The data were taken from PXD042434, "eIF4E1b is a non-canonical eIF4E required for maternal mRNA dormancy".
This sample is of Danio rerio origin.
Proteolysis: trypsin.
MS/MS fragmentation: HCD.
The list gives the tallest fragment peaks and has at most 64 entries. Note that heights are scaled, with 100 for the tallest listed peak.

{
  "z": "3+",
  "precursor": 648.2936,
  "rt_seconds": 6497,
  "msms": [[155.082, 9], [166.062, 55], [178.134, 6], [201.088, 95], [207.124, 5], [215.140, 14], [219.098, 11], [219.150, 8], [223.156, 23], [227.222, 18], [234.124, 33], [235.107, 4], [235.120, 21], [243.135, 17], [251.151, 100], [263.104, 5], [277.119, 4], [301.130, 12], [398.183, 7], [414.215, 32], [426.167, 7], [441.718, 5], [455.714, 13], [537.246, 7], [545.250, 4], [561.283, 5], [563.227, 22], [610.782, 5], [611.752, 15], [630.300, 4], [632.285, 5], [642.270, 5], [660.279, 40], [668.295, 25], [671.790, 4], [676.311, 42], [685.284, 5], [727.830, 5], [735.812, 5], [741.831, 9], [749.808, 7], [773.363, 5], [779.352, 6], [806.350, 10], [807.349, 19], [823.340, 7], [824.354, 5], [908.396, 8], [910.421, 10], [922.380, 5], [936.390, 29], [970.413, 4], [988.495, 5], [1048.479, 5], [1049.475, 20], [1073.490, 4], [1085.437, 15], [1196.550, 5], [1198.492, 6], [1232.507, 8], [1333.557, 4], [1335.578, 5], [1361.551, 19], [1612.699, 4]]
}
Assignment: IHYFDPHYFDFELEA
Match probability: 99%
Also possible: nothing close
Modified residues: none
Calculated monoisotopic mass: 1941.8574 Da
Precursor mass error: +0.8 ppm
Share of listed intensity explained: 63%
Cleavages seen: 12 of 14
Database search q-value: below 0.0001
Measured neutral mass: 1941.859 Da
Peak labels: 201.088 -> y(2)-H2O | 207.124 -> int. PH-CO | 215.140 -> int. EL-CO | 219.098 -> y(2) | 223.156 -> a(2) | 235.107 -> int. FD-CO | 235.120 -> int. PH | 243.135 -> int. EL | 251.151 -> b(2) | 263.104 -> int. FD | 277.119 -> int. FE | 301.130 -> int. HY | 398.183 -> int. PHY | 414.215 -> b(3) | 426.167 -> int. YFD | 455.714 -> b(7)(2+) | 537.246 -> b(8)(2+) | 545.250 -> int. PHYF | 561.283 -> b(4) | 563.227 -> int. HYFD | 610.782 -> b(9)(2+) | 660.279 -> int. PHYFD | 668.295 -> b(10)(2+) | 676.311 -> b(5) | 741.831 -> b(11)(2+) | 773.363 -> b(6) | 806.350 -> b(12)(2+) | 807.349 -> int. PHYFDF | 910.421 -> b(7) | 1073.490 -> b(8) | 1335.578 -> b(10)